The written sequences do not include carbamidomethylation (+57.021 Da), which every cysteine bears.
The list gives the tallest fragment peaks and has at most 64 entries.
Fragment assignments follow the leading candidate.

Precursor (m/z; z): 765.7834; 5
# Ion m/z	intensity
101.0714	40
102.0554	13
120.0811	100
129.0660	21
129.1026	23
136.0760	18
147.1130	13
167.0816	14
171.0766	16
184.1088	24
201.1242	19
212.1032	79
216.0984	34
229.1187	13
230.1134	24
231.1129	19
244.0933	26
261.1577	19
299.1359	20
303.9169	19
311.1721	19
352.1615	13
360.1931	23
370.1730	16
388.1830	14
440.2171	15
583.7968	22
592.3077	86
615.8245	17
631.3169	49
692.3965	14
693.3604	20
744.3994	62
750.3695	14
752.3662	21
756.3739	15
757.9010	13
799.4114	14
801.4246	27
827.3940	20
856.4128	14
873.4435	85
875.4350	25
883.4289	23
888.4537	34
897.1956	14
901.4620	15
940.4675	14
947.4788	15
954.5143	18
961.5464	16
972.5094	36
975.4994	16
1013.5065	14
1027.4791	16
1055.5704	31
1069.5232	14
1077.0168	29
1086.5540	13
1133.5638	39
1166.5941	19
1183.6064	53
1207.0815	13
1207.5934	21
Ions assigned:
ion	m/z
y1	147.1130
y2	261.1577
y5	631.3169
y6	744.3994
y7	873.4435
y8	972.5094
y9	1086.5540
y10	1183.6064
y10^2	592.3077
b2	129.0660
b3	216.0984
b5	388.1830
b19^2	1027.4791
b20^2	1077.0168
b21^2	1133.5638
y1-H2O	129.1026
y7-NH3	856.4128
y9-NH3	1069.5232
y10-NH3^2	583.7968
b4-H2O	299.1359
b5-H2O	370.1730
a2	101.0714
internal PN-CO	184.1088
internal DI-CO	201.1242
internal PN	212.1032
internal DI	229.1187
internal TQ	230.1134
internal PNV	311.1721
internal PNVE	440.2171
immonium E	102.0554
immonium F	120.0811
immonium Y	136.0760
Proposed peptides:
1. AGSTALYWACHGGHKDIVEVLFTQPNVELNQQNK, 0.90
Formula: C169H258N48O52S; Theoretical neutral mass: 3823.8740 Da; Matched intensity: 64%; Bonds covered: 14 of 33; Taxon: Mus musculus; Measured neutral mass: 3823.881 Da

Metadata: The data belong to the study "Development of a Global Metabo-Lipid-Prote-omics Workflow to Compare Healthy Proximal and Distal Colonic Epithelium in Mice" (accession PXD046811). Origin (species): Mus musculus. Recorded for this sample: genotype: wild type; health: healthy. Proteins were digested with trypsin. Acquisition details: instrument Q Exactive HF-X, fragmentation HCD.